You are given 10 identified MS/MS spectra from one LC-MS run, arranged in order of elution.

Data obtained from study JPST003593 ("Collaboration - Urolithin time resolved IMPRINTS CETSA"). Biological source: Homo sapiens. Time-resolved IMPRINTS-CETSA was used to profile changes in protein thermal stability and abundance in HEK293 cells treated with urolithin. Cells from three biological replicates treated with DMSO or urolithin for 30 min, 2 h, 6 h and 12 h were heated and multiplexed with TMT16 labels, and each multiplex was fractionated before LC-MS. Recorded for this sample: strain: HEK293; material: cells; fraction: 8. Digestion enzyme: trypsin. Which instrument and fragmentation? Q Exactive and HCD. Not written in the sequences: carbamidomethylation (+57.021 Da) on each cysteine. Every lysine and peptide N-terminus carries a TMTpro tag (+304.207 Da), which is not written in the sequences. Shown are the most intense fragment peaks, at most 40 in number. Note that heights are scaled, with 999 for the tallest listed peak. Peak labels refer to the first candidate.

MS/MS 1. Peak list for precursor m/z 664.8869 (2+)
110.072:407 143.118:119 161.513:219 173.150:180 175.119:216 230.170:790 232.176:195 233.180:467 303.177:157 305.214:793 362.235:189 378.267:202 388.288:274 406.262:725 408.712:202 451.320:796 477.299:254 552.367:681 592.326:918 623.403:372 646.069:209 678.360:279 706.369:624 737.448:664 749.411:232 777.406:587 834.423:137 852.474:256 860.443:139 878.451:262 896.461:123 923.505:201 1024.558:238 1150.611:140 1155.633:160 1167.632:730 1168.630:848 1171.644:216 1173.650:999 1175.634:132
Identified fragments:
451.320 y1 +K
552.367 y2 +T
623.403 y3 +A
737.448 y4 +N
852.474 y5 +D
923.505 y6 +A
406.262 b1 +T
477.299 b2 +A
592.326 b3 +D
706.369 b4 +N
777.406 b5 +A
878.451 b6 +T
860.443 b6-H2O
378.267 a1
749.411 a5
305.214 intact tag
Candidate: TADNATK
Estimated probability: 99%
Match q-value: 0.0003

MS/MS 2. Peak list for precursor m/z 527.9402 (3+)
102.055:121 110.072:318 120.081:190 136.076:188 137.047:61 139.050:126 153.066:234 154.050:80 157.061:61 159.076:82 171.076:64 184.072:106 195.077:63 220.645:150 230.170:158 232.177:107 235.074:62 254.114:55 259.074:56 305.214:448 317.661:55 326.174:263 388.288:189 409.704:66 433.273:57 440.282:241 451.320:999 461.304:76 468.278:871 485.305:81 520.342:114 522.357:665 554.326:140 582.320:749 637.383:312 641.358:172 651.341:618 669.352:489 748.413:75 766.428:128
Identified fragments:
451.320 y1 +K
522.357 y2 +A
637.383 y3 +D
766.428 y4 +E
468.278 b1 +Y
582.320 b2 +N
669.352 b3 +S
748.413 y4-H2O
651.341 b3-H2O
440.282 a1
554.326 a2
641.358 a3
235.074 int. SM(ox)
102.055 E immonium
136.076 Y immonium
305.214 intact tag
Candidate: YNSM(ox)EDAK
Estimated probability: 99%
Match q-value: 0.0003

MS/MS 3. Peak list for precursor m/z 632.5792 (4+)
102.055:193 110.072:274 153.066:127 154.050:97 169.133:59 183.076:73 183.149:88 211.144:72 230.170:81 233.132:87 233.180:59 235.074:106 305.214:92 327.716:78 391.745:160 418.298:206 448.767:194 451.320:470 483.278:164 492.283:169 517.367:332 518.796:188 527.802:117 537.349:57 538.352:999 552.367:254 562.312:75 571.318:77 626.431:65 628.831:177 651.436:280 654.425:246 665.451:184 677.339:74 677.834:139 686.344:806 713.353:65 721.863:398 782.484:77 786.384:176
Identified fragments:
451.320 y1 +K
538.352 y2 +S
651.436 y3 +I
418.298 b1 +L
517.367 b2 +V
654.425 b3 +H
327.716 b3(2+)
782.484 b4 +Q
391.745 b4(2+)
448.767 b5(2+) +N
492.283 b6(2+) +S
527.802 b7(2+) +A
571.318 b8(2+) +S
628.831 b9(2+) +D
686.344 b10(2+) +D
721.863 b11(2+) +A
786.384 b12(2+) +E
483.278 b6-H2O(2+)
518.796 b7-H2O(2+)
562.312 b8-H2O(2+)
677.339 b10-H2O(2+)
677.834 b10-NH3(2+)
713.353 b11-NH3(2+)
626.431 a3
235.074 int. SM(ox)
102.055 E immonium
110.072 H immonium
305.214 intact tag
Candidate: LVHQNSASDDAEASM(ox)ISK
Estimated probability: 99%
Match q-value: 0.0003

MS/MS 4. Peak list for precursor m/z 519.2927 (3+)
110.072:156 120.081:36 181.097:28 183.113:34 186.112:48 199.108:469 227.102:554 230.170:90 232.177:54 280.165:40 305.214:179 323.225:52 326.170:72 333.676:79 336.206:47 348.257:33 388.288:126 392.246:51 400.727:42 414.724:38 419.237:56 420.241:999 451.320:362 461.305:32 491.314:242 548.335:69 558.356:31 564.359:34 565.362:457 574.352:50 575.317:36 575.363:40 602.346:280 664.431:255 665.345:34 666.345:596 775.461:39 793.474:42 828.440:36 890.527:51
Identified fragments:
451.320 y1 +K
565.362 y2 +N
664.431 y3 +V
793.474 y4 +E
890.527 y5 +P
420.241 b1 +D
666.345 b3 +VM(ox)
548.335 y2-NH3
775.461 y4-H2O
602.346 b3-CH4SO
828.440 b5-CH4SO
392.246 a1
491.314 a2
199.108 int. PE-CO
227.102 int. PE
326.170 int. PEV
305.214 intact tag
Candidate: DVM(ox)PEVNK
Estimated probability: 99%
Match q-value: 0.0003

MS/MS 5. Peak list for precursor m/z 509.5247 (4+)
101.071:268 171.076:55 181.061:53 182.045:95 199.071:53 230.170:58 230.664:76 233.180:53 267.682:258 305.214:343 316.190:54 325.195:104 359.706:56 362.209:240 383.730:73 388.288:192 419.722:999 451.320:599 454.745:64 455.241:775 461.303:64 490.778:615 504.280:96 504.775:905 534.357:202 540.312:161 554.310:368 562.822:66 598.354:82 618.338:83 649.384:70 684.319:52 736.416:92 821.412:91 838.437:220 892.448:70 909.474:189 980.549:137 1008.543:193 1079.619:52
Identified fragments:
451.320 y1 +K
598.354 y2 +M(ox)
362.209 b3(2+) +RFD
838.437 b4 +D
419.722 b4(2+)
909.474 b5 +A
455.241 b5(2+)
1008.543 b6 +V
504.775 b6(2+)
554.310 b7(2+) +V
618.338 b8(2+) +Q
534.357 y2-CH4SO
649.384 y3-CH4SO
736.416 y4-CH4SO
821.412 b4-NH3
892.448 b5-NH3
980.549 a6
101.071 Q immonium
305.214 intact tag
Candidate: RFDDAVVQSDM(ox)K
Estimated probability: 99%
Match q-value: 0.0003

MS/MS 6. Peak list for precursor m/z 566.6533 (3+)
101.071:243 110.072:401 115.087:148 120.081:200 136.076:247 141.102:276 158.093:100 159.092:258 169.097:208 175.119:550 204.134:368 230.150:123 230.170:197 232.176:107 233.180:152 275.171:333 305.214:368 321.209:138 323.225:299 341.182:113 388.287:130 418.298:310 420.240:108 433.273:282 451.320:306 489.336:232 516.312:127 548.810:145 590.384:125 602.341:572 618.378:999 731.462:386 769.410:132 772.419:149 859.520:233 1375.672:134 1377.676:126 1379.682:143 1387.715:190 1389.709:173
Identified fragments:
175.119 y1 +R
602.341 y4 +QWI
420.240 b1 +D
548.810 b4(2+) +KED
158.093 y1-NH3
101.071 Q immonium
159.092 W immonium
305.214 intact tag
Candidate: DKEDQWIR
Estimated probability: 90%
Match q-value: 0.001

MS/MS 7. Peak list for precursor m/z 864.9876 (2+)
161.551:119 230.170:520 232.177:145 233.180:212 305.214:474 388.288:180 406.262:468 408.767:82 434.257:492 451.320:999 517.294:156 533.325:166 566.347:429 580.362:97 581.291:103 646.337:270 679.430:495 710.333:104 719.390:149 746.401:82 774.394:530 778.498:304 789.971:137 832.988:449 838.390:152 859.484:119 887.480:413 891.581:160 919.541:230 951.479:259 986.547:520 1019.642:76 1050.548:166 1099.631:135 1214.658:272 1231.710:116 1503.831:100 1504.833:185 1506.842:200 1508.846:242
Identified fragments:
451.320 y1 +K
566.347 y2 +D
679.430 y3 +L
778.498 y4 +V
891.581 y5 +L
1019.642 y6 +Q
434.257 b1 +E
581.291 b2 +M(ox)
710.333 b3 +E
838.390 b4 +Q
951.479 b5 +L
1050.548 b6 +V
517.294 b2-CH4SO
646.337 b3-CH4SO
774.394 b4-CH4SO
887.480 b5-CH4SO
986.547 b6-CH4SO
1099.631 b7-CH4SO
1214.658 b8-CH4SO
406.262 a1
832.988 p-CH4SO(2+)
305.214 intact tag
Candidate: EM(ox)EQLVLDK
Estimated probability: 99%
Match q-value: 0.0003

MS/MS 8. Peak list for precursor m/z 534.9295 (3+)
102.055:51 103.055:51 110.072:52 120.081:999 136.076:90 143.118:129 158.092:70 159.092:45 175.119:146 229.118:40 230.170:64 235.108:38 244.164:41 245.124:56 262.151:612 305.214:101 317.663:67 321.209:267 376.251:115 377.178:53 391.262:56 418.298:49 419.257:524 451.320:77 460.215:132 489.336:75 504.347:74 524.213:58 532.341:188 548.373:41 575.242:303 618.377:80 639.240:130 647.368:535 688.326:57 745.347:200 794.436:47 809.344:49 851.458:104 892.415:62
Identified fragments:
175.119 y1 +R
262.151 y2 +S
377.178 y3 +D
524.213 y4 +M(ox)
639.240 y5 +D
809.344 y7 +GI
419.257 b1 +N
532.341 b2 +L
647.368 b3 +D
794.436 b4 +F
851.458 b5 +G
158.092 y1-NH3
245.124 y2-NH3
460.215 y4-CH4SO
575.242 y5-CH4SO
688.326 y6-CH4SO
745.347 y7-CH4SO
892.415 y8-CH4SO
391.262 a1
504.347 a2
229.118 int. LD
120.081 F immonium
305.214 intact tag
Candidate: NLDFGIDM(ox)DSR
Estimated probability: 99%
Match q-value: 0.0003

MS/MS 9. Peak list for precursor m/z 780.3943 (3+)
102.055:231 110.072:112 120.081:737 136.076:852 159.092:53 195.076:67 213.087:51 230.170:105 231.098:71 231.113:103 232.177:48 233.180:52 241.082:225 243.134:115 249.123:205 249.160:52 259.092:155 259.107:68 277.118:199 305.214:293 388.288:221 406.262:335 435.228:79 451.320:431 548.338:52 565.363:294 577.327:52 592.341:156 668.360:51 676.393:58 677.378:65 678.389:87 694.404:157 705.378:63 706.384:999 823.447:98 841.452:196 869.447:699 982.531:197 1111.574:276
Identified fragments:
451.320 y1 +K
565.363 y2 +N
694.404 y3 +E
823.447 y4 +E
406.262 b1 +T
592.341 b2 +W
706.384 b3 +N
869.447 b4 +Y
982.531 b5 +L
1111.574 b6 +E
548.338 y2-NH3
676.393 y3-H2O
677.378 y3-NH3
678.389 a3
841.452 a4
231.098 int. EE-CO
241.082 int. EE-H2O
243.134 int. LE
249.123 int. EF-CO
259.092 int. EE
259.107 int. EF-H2O
277.118 int. EF
102.055 E immonium
120.081 F immonium
136.076 Y immonium
159.092 W immonium
305.214 intact tag
Candidate: TWNYLEFEEEENK
Estimated probability: 99%
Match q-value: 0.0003

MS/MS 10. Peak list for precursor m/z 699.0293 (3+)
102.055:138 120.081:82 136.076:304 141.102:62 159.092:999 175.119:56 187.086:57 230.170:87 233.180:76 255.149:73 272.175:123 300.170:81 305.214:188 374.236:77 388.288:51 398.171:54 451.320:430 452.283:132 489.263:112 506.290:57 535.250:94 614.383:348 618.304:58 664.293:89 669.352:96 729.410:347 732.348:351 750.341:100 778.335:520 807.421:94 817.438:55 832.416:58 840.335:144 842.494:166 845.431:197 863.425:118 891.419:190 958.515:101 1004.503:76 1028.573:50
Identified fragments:
175.119 y1 +R
506.290 b2 +NS
669.352 b3 +Y
832.416 b4 +Y
489.263 b2-NH3
102.055 E immonium
136.076 Y immonium
305.214 intact tag
Candidate: NSYYEEALELAAYVR
Estimated probability: 90%
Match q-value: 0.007